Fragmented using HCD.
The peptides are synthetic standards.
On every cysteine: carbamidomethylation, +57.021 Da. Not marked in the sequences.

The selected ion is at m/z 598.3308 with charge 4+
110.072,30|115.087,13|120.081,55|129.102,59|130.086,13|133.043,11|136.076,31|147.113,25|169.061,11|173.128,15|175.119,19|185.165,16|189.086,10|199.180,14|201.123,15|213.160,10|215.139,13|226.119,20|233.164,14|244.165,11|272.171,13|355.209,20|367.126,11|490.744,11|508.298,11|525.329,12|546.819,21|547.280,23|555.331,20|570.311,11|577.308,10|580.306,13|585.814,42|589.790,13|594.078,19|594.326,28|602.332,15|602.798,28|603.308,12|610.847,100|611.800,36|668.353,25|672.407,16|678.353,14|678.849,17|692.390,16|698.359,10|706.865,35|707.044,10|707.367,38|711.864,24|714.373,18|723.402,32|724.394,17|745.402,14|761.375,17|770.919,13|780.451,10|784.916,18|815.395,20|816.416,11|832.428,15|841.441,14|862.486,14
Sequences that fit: {"LGRRPEIGVGGQPQICFPRPR": "confident, 99%"}
Modified residues: only the fixed ones
Theoretical neutral mass: 2389.2913 Da
Precursor mass error: +1.2 ppm
Explained intensity: 50%
Neutral mass: 2389.294 Da
Annotated peaks:
imm. F	120.081
imm. C(cam)	133.043
y1	175.119
internal QP	226.119
y2	272.171
b6 2+	355.209
y4-NH3	508.298
y4	525.329
b11 2+	546.819
y9-NH3 2+	577.308
y9 2+	585.814
prec-NH3 4+	594.078
prec-NH3 4+ isotope	594.326
b12-NH3 2+	602.332
b12 2+	610.847
y11 2+	678.353
y11 2+ isotope	678.849
b6-NH3	692.390
y12-NH3 2+	698.359
y12 2+	706.865
b19 3+	707.044
y12 2+ isotope	707.367
b14 2+	723.402
y14 2+	784.916
y6-NH3	815.395
y6	832.428
y15 2+	841.441
b8-NH3	862.486